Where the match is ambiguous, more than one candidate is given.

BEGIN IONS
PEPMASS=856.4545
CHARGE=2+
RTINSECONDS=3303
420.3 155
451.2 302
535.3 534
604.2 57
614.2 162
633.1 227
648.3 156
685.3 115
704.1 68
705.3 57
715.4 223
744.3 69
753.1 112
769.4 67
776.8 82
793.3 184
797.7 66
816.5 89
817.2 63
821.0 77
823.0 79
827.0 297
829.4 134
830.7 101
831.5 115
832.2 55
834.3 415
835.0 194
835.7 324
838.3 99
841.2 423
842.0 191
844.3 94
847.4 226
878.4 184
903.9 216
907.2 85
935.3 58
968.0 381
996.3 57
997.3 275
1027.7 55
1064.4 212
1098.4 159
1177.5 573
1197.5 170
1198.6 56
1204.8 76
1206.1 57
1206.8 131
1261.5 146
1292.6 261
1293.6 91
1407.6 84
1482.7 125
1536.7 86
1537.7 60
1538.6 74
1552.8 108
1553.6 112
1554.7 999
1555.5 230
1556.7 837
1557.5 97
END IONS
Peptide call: (+304.21)-DDIGEYTYK(+304.21) - very high
Modifications: a TMTpro tag on the N-terminus and a TMTpro tag on K9
Calculated mass: 1710.8962 Da
Mass error: -1.0 ppm
Explained intensity: 35%
Bond coverage: 8 of 8
Protein's organism: Homo sapiens
Observed mass: 1710.894 Da
Cleavage: one end was not made by the enzyme
Order taken from the database: none
Matched peaks: 420.3 is b1; 451.2 is y1; 535.3 is b2; 614.2 is y2; 648.3 is b3; 705.3 is b4; 715.4 is y3; 834.3 is b5; 847.4 is p-H2O++; 878.4 is y4; 997.3 is b6; 1064.4 is y6; 1098.4 is b7; 1177.5 is y7; 1261.5 is b8; 1292.6 is y8; 1293.6 is y8 isotope

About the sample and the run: The sample was prepared from Homo sapiens. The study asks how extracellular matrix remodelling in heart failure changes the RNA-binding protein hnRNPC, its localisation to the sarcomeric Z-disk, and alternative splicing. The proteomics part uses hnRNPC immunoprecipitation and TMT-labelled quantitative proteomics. Protease for the digest: trypsin. Run on Orbitrap Fusion Lumos, fragmented with CID. Fragment masses are of low resolution, good to about 0.5 m/z.